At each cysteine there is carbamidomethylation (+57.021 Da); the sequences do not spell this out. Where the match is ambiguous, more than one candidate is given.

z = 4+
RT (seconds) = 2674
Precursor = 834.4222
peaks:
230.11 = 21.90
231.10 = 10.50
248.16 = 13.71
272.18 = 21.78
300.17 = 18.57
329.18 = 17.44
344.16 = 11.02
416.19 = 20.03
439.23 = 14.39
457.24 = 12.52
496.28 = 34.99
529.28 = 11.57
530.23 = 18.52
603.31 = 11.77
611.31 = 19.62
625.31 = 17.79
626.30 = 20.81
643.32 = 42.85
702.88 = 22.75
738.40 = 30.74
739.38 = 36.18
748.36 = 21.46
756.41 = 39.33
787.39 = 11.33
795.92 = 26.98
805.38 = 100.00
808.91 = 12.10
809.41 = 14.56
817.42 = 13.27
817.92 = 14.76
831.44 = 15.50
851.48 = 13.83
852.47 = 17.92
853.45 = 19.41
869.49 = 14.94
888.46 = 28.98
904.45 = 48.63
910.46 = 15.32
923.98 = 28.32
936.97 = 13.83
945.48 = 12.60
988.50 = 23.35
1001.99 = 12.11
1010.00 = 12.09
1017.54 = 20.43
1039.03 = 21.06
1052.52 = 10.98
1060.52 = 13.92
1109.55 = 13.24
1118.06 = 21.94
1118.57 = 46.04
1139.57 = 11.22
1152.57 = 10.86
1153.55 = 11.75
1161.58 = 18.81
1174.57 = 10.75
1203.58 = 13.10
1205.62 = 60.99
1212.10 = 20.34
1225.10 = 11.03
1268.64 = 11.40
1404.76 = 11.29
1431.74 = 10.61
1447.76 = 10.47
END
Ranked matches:
  INTQWLLTSGTTEANAWK(glut)STLVGHDTFTK (prob. 90%)
Modifications: glutarylation on K18
Chemical formula: C149H228N38O49
Theoretical neutral mass: 3333.6517 Da
Intensity explained: 61%
Bonds covered: 18 of 28
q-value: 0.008
From protein: Streptavidin (P22629)
Protein positions: 128-156
Fragment ions:
y7+	805.38
y11+	1205.62
y8+	904.45
b5+	643.32
b6+	756.41
b6-NH3+	739.38
y4+	496.28
b6-H2O+	738.40
int(TQ)	230.11
int(WL-CO)	272.18
y6+	748.36
b5-NH3+	626.30
y9+	1017.54
int(TQW)	416.19
y5+	611.31
int(WL)	300.17
b7-NH3+	852.47
b5-H2O+	625.31
b3+	329.18
b7+	869.49
y13++ iso1	817.92
b4-H2O+	439.23
y18++	1060.52
b7-H2O+	851.48
y16-NH3++	936.97
y2+	248.16
y13++	817.42
y16++	945.48
b4+	457.24
y17++	1010.00
y11++	603.31
int(NTQ)	344.16
int(TE)	231.10
y12+	1447.76

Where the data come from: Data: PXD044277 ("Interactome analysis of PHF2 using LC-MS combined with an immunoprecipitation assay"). Taxon: Homo sapiens. The sample: strain: HepG2; material: cells; genotype: overexpression of Flag/SBP-tagged PHF2; extract: streptavidin affinity pull-down; treatment: bait: Flag/SBP-PHF2. Proteins were cut into peptides with trypsin. Recorded with HCD fragmentation (instrument: Q Exactive).